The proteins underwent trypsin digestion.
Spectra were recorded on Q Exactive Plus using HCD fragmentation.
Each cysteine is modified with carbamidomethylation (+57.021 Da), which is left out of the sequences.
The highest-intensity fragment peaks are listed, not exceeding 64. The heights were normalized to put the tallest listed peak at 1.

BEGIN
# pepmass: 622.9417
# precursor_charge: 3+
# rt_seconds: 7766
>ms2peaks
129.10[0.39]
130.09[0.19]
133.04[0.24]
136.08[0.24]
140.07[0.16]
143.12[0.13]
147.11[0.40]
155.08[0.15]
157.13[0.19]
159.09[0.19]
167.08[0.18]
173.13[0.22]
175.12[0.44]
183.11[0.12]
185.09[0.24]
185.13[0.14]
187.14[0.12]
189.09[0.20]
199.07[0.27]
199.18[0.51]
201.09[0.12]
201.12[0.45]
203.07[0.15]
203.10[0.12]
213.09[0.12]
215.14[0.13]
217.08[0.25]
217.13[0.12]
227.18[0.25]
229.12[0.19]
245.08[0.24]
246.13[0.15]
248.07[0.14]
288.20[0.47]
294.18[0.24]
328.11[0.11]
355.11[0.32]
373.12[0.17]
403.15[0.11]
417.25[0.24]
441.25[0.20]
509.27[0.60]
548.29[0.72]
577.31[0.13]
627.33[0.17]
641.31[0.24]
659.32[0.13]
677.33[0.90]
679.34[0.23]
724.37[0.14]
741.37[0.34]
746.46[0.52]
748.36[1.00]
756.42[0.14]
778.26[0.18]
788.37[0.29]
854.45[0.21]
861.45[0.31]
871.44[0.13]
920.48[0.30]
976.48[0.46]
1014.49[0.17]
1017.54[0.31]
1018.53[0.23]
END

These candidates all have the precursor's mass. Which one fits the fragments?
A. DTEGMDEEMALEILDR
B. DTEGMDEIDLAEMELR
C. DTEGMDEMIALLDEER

Select B (DTEGMDEIDLAEMELR).

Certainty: 0.99
Identified fragments: y1 at 175.12 | a2 at 189.09 | b2-H2O at 199.07 | b2 at 217.08 | y2 at 288.20 | b3-H2O at 328.11 | b4 at 403.15 | y3 at 417.25 | y4 at 548.29 | y5-H2O at 659.32 | y5 at 677.33 | y6 at 748.36 | b7 at 778.26 | y7 at 861.45 | y8 at 976.48